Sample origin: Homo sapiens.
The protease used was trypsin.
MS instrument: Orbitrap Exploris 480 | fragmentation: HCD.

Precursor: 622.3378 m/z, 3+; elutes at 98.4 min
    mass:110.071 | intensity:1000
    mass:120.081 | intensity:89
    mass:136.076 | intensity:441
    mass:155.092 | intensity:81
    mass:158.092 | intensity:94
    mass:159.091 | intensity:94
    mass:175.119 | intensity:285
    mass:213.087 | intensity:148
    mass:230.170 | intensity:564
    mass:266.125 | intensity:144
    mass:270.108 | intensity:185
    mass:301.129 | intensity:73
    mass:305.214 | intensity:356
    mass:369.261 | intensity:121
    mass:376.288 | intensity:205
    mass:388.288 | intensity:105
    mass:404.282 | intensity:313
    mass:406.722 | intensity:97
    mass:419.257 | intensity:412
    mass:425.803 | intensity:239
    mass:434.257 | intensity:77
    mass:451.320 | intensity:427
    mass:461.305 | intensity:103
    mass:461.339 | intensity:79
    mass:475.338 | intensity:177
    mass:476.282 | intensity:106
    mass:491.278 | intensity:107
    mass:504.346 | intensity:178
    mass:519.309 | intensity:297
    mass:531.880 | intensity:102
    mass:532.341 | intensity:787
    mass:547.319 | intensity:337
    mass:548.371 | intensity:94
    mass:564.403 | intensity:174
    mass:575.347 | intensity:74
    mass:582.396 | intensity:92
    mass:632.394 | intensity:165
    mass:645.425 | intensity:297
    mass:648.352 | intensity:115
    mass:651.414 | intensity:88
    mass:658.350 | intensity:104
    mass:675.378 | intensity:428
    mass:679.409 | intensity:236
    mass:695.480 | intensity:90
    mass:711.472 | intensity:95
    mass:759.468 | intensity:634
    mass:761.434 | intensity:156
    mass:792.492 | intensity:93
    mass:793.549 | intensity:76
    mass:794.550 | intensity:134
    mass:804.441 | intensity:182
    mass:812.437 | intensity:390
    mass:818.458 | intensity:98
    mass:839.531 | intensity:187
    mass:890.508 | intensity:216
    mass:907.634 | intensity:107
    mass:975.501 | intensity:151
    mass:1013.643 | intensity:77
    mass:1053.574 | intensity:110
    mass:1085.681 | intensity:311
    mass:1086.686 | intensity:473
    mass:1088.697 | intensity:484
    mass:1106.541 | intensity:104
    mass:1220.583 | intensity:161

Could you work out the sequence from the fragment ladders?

The precursor ion (m/z 622.3378, charge 3+) has a neutral mass of 1863.992 Da.

From a start of water plus a proton (19.018), the y ions read from the C-terminal end:
y1 175.119: +156.101 = R
y(n) 476.282: +301.163 = a stretch that the mass alone does not identify
y(n) 547.319: +71.037 = A
y(n) 675.378: +128.059 = Q
y(n) 812.437: +137.059 = H
y(n) 975.501: +163.064 = Y
y(n) 1106.541: +131.040 = M
y(n) 1220.583: +114.042 = N
The gap from the last y ion to the whole peptide (MH+) is 644.42, which corresponds to a stretch that the mass alone does not identify

Starting from a proton (1.007), the b series reads from the N-terminus:
b1 419.257: +418.250 = N with the terminal +304.21
b2 532.341: +113.084 = L/I
b3 645.425: +113.084 = L/I
b4 759.468: +114.043 = N
b5 890.508: +131.040 = M
b6 1053.574: +163.066 = Y

Sequence with mass gaps: (+304.21)-NLLNMYHQA(301.163 Da)R. Each L may be isoleucine.

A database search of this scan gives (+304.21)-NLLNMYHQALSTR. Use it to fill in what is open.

Gap 301.163 -> LST (301.164)
The whole peptide comes to 1863.995 Da, against 1863.992 measured.

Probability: 99%
Explained peaks:
imm H: 110.071
b2: 532.341
b4: 759.468
imm Y: 136.076
y6: 675.378
b1: 419.257
y7: 812.437
cleaved tag: 305.214
y5: 547.319
b3: 645.425
y1: 175.119
b5: 890.508
a2: 504.346
y10: 1220.583
y8: 975.501
HQ internal: 266.125
b6: 1053.574
y4: 476.282
y6-NH3: 658.350
y9: 1106.541
y7++: 406.722
y1-NH3: 158.092
YH internal: 301.129